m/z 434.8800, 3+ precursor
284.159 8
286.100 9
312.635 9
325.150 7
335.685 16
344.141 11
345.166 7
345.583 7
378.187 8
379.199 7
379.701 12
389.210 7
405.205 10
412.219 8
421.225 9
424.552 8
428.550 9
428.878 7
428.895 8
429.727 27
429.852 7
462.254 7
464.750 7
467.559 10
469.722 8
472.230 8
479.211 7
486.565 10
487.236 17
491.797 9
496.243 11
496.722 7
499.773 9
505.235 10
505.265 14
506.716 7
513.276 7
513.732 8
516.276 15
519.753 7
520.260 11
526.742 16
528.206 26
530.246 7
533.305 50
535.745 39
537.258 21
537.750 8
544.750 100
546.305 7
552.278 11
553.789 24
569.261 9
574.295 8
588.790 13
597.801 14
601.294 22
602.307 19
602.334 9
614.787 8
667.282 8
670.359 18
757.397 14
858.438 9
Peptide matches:
1. TLDDTSHKTER [99%]
Modifications: none; Chemical formula: C52H87N17O22; Calculated monoisotopic mass: 1301.6212 Da; Intensity explained: 43%; Bond coverage: 8 of 10; From protein: Myosin-9 isoform X1 (LOC101513296, A0A3Q7YFX4); Organism: Cicer arietinum; Neutral mass: 1301.618 Da; Order taken from the database: T9-R11
Interpreted peaks: 405.205 (y3), 533.305 (y4), 670.359 (y5), 335.685 (y5^2), 757.397 (y6), 379.199 (y6^2), 858.438 (y7), 429.727 (y7^2), 487.236 (y8^2), 544.750 (y9^2), 601.294 (y10^2), 516.276 (y4-NH3), 535.745 (y9-H2O^2), 428.878 (parent-H2O^3), 344.141 (internal LDD)

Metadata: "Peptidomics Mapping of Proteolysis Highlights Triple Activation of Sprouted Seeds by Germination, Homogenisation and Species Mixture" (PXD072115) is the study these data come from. Endogenous peptides loaded on EvoTips; EvoSep One 30 samples-per-day method on a C18 Endurance column (15 cm), 44 min gradient; timsTOF Pro positive mode with TIMS and PASEF data-dependent acquisition, m/z 100-1700. Run on timsTOF Pro.